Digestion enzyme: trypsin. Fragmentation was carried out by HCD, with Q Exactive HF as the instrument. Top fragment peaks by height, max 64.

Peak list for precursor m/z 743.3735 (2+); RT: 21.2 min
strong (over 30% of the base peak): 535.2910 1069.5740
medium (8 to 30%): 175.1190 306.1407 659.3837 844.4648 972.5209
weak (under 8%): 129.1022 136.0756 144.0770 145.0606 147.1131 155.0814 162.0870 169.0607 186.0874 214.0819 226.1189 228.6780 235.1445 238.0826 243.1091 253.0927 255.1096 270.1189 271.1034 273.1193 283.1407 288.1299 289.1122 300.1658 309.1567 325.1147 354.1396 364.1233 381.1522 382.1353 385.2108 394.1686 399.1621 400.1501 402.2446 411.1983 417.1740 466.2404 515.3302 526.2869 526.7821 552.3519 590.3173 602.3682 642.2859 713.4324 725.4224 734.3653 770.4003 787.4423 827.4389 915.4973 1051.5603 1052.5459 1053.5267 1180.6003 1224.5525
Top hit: GSSGQPGAGQGSINIR - 99%
Chemical formula: C59H100N22O23
Theoretical neutral mass: 1484.7332 Da
Mass error: -0.5 ppm
Explained intensity: 81%
Backbone bonds with an ion: 12 of 15
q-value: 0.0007
Order taken from the database: G1-S2, S3-G4, N14-I15
Identified fragments: 1069.5740 y11 | 535.2910 y11 2+ | 844.4648 y8 | 659.3837 y6 | 972.5209 y10 | 175.1190 y1 | 273.1193 int. SGQ | 214.0819 b3-H2O | 915.4973 y9 | 399.1621 b5-H2O | 145.0606 b2 | 1052.5459 y11-NH3 | 417.1740 b5 | 787.4423 y7 | 271.1034 b4-H2O | 186.0874 int. GQ | 402.2446 y3 | 590.3173 y12-H2O 2+ | 226.1189 int. QP | 400.1501 b5-NH3 | 255.1096 int. SGQ-H2O | 155.0814 int. PG | 526.7821 y11-NH3 2+ | 602.3682 y5 | 289.1122 b4 | 526.2869 y11-H2O 2+ | 734.3653 p-H2O 2+ | 411.1983 int. PGAGQ | 1051.5603 y11-H2O | 642.2859 b8 | 515.3302 y4 | 283.1407 int. GQP | 243.1091 int. GQG | 1180.6003 y12-NH3 | 827.4389 y8-NH3